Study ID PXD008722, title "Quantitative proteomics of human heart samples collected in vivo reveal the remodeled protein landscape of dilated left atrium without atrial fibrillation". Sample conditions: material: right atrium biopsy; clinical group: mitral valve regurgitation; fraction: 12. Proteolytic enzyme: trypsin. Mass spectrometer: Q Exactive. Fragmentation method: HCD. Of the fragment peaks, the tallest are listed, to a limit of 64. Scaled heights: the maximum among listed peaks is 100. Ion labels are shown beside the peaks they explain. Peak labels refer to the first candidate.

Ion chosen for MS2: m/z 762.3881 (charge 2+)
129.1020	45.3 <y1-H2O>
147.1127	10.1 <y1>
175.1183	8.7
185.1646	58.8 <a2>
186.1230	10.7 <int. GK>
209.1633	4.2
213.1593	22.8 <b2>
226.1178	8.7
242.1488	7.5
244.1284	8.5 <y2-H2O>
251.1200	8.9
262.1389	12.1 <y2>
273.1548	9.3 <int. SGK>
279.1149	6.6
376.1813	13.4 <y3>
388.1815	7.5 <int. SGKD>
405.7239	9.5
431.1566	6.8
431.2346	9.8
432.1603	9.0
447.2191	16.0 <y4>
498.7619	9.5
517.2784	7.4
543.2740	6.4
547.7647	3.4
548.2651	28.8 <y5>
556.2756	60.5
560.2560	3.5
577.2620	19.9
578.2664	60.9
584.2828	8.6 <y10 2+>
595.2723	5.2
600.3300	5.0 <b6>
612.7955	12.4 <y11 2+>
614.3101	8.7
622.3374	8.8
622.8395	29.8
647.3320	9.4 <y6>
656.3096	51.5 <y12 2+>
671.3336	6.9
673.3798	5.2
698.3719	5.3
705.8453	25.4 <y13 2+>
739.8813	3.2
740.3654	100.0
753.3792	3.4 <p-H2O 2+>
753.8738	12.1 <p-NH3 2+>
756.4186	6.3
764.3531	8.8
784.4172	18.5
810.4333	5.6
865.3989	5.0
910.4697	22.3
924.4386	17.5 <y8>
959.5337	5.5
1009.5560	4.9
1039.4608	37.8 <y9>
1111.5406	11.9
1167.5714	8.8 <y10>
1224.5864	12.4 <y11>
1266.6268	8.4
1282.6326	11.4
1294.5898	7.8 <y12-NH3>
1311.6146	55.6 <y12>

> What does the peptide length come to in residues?
Number of residues: 14.

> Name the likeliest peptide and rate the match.
#1 IVSGKDYNVTANS[+27.9949]K - 0.90

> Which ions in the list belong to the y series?
y1, y2, y3, y4, y5, y6, y8, y9, y10, y11, y12 and y13.

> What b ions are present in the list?
b2 and b6.

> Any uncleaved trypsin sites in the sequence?
1: after K5.

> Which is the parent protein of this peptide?
L-lactate dehydrogenase A chain (LDHA, P00338), residues 77 to 90.